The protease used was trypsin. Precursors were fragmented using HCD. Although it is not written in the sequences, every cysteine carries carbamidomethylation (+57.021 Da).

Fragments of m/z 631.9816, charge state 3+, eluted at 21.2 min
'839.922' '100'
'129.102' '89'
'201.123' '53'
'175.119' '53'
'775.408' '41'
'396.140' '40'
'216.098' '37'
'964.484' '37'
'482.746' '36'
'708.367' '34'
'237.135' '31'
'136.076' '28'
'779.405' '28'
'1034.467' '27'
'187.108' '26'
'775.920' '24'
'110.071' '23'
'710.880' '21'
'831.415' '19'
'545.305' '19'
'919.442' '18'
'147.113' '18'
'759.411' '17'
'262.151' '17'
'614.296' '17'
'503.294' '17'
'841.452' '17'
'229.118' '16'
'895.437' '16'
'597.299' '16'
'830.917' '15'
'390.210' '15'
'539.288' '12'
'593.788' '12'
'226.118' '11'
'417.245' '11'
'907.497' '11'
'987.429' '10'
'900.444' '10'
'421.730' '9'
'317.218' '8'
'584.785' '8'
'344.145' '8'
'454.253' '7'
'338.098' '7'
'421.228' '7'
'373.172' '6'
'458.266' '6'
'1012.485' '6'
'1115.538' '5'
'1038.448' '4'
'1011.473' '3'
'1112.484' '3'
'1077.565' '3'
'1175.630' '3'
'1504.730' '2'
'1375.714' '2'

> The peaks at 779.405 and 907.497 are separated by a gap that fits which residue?
The two peaks differ by 128.092; this matches lysine (K), residue mass 128.095.

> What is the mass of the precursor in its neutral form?
1892.923 Da, which is the difference m/z − 1.00728 multiplied by 3.

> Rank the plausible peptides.
SQEELREDKAYQLER - very strong

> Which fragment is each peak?
| m/z | ion |
|---|---|
| 839.92 | y13 2+ |
| 175.12 | y1 |
| 775.41 | y12 2+ |
| 216.10 | b2 |
| 708.37 | y5 |
| 136.08 | imm Y |
| 779.41 | y6 |
| 710.88 | y11 2+ |
| 831.42 | y13-NH3 2+ |
| 545.31 | y4 |
| 895.44 | y14-NH3 2+ |
| 830.92 | y13-H2O 2+ |
| 390.21 | y6 2+ |
| 593.79 | b10 2+ |
| 417.25 | y3 |
| 907.50 | y7 |
| 987.43 | b8 |
| 584.79 | b10-H2O 2+ |
| 454.25 | y7 2+ |
| 373.17 | internal EDK |
| 1115.54 | b9 |